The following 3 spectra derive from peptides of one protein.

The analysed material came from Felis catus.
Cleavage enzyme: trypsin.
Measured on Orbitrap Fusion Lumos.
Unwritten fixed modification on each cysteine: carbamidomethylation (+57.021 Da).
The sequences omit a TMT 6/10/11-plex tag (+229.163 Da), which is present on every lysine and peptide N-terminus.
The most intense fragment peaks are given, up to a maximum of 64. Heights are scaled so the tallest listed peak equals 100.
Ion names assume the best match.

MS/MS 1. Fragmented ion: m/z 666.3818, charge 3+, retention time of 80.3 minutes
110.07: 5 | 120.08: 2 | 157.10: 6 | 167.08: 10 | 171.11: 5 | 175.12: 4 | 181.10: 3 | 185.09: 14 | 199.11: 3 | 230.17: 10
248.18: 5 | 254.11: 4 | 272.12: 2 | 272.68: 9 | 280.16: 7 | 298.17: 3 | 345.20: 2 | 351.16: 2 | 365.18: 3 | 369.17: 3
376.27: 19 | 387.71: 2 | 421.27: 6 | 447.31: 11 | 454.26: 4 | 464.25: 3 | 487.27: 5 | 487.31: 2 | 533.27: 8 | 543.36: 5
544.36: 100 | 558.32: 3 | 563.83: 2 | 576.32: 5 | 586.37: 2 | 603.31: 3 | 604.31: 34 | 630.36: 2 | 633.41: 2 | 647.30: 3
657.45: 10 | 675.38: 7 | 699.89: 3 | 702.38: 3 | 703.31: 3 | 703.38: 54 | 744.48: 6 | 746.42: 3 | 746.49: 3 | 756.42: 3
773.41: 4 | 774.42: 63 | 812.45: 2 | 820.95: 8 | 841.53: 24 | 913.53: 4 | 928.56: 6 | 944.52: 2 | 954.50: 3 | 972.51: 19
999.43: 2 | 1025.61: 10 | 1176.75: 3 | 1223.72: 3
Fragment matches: 544.36 -> y3; 774.42 -> b6; 703.38 -> b5; 604.31 -> b4; 841.53 -> y6; 376.27 -> y1; 972.51 -> b8; 185.09 -> internal-PS; 447.31 -> y2; 657.45 -> y4; 1025.61 -> y8; 167.08 -> internal-PS-H2O; 230.17 -> whole tag; 272.68 -> y3++; 533.27 -> b3; 675.38 -> a5; 280.16 -> internal-PSL-H2O; 421.27 -> y6++; 744.48 -> y5; 157.10 -> internal-PS-CO; 928.56 -> y7; 576.32 -> a4; 171.11 -> internal-AV; 254.11 -> internal-SPS-H2O; 369.17 -> internal-PSPS; 746.42 -> a6; 1223.72 -> y10; 298.17 -> internal-PSL; 181.10 -> internal-PT-H2O; 954.50 -> b8-H2O; 199.11 -> internal-PT; 944.52 -> a8; 345.20 -> b1; 272.12 -> internal-SPS; 563.83 -> y9++
Potential peptides:
1. DSTAVAPTPSPSLPAK (confidence 0.99)

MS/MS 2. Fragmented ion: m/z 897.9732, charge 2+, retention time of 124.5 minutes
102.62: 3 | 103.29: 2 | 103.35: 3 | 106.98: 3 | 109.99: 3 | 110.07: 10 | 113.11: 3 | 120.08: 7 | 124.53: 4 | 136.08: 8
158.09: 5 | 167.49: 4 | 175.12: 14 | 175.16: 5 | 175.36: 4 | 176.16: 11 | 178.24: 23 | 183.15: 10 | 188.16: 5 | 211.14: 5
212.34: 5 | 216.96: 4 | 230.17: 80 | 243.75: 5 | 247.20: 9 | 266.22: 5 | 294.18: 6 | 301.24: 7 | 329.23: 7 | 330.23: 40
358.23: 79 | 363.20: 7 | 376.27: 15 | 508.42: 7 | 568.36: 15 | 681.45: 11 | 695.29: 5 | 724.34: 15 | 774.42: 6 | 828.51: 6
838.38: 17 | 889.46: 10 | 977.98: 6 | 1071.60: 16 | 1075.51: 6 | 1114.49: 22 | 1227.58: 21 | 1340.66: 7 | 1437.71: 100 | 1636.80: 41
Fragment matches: 1437.71 -> y12; 230.17 -> whole tag; 358.23 -> b1; 330.23 -> a1; 1114.49 -> y9; 1227.58 -> y10; 838.38 -> y7; 1071.60 -> b7; 568.36 -> b3; 724.34 -> y6; 175.12 -> y1; 681.45 -> b4; 889.46 -> precursor-NH3++; 183.15 -> internal-PI-CO; 136.08 -> immonium Y; 1340.66 -> y11; 120.08 -> immonium F; 828.51 -> b5; 211.14 -> internal-PI; 158.09 -> y1-NH3
Potential peptides:
1. QPIIFENPMYASR (confidence 0.99)

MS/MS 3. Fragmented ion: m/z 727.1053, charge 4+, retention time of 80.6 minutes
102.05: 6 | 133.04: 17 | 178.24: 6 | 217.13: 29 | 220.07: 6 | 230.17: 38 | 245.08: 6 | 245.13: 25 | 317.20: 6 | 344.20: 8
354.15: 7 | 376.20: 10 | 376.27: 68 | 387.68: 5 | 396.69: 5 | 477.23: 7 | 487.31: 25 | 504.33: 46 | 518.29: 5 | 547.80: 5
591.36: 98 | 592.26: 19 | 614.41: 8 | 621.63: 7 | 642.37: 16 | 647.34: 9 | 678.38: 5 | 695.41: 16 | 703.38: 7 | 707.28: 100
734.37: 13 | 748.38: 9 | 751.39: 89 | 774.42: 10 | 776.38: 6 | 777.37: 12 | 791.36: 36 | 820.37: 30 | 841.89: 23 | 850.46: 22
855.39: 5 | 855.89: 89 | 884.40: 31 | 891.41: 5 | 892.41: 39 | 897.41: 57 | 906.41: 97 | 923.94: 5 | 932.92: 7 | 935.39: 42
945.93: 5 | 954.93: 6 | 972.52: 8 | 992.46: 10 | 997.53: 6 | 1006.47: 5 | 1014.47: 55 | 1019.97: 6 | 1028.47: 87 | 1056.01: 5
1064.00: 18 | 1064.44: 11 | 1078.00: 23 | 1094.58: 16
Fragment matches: 707.28 -> b4; 591.36 -> y3; 906.41 -> b11++; 751.39 -> y4; 855.89 -> b10++; 1028.47 -> b13++; 376.27 -> y1; 897.41 -> b11-H2O++; 504.33 -> y2; 935.39 -> b6; 230.17 -> whole tag; 791.36 -> b9++; 820.37 -> b5; 217.13 -> internal-PF-CO; 245.13 -> internal-PF; 487.31 -> y2-NH3; 1078.00 -> b14++; 850.46 -> y5; 592.26 -> b3; 133.04 -> immonium C(cam); 1094.58 -> y7; 734.37 -> y4-NH3; 1064.44 -> b7; 376.20 -> y4++; 647.34 -> internal-ECK; 748.38 -> internal-CKET; 344.20 -> internal-PFV; 477.23 -> b2; 954.93 -> b12++; 997.53 -> y6; 317.20 -> b1; 245.08 -> internal-DE; 776.38 -> internal-ECKE; 102.05 -> immonium E; 547.80 -> y7++; 945.93 -> b12-H2O++; 518.29 -> internal-CK
Potential peptides:
1. SCDDIDECKETPFVCSQK (confidence 0.99)

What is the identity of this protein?
EGF-like domain-containing protein (LRP2, A0ABI8A380).